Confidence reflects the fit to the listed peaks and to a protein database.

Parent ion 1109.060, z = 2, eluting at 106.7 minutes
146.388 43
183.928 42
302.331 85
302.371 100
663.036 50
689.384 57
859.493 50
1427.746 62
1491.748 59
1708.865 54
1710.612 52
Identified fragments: y6 689.384 | y8 +GI 859.493 | y13 1491.748 | y13-64 1427.746
First choice: ELSPLWEM[Oxidation]VQEGIDLNSIK, probability 60%
Precursor neutral mass: 2216.105 Da

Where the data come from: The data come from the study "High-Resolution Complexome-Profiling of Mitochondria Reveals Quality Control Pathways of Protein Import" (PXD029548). The sample under study is from Saccharomyces cerevisiae. Experimental condition: material: isolated mitochondria; extract: digitonin-solubilised protein complexes, blue native gel slice; fraction: gel slice 113. Digestion was done with trypsin. Instrument used: Orbitrap Exploris 480.